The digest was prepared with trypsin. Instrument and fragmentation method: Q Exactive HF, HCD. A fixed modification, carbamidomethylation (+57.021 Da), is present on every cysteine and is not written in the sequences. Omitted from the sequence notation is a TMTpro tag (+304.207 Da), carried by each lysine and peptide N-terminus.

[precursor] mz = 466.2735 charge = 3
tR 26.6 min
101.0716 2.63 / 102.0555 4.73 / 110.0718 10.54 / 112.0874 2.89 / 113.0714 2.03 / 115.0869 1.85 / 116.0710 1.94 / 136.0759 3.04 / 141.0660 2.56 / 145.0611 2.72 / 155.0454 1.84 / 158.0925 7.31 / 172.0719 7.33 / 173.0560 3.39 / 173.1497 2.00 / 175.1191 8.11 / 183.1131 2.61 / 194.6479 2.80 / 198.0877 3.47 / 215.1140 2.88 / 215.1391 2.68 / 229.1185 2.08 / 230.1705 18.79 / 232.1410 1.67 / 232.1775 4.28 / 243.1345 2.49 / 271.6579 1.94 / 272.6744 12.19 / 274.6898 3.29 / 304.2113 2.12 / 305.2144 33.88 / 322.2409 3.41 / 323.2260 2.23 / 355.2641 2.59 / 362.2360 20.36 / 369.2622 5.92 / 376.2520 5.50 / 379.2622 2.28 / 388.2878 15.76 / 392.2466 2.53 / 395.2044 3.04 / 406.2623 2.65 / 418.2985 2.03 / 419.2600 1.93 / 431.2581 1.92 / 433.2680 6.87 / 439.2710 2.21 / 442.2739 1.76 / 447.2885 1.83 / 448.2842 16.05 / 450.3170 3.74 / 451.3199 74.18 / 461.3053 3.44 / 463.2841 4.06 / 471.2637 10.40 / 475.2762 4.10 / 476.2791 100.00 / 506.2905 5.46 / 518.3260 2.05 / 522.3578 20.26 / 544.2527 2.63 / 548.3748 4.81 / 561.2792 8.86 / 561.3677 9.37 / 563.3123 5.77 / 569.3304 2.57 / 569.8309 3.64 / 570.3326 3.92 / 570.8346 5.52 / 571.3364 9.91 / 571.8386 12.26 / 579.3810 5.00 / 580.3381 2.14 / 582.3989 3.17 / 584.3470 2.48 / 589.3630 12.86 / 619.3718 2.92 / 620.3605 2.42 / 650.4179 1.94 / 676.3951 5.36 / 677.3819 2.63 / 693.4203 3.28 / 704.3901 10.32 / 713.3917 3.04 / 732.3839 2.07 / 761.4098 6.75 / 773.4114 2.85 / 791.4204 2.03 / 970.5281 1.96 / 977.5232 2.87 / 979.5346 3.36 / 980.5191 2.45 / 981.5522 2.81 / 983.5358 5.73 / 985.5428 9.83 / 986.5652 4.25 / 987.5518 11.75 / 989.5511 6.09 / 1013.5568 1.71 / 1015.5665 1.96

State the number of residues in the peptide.
8 amino acid residues.

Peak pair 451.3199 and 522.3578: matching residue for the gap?
The gap is 71.0379, which matches alanine (A), residue mass 71.0371.

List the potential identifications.
GNIDGNAK - confident

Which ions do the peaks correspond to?
internal DG-CO	145.0611
internal GN	172.0719
internal DG	173.0560
internal ID	229.1185
tag ion	305.2144
b1	362.2360
a2	448.2842
y1	451.3199
b2	476.2791
y2	522.3578
a3	561.3677
b3	589.3630
y3-NH3	619.3718
y4-NH3	676.3951
y4	693.4203
b4	704.3901
b5	761.4098
y5-NH3	791.4204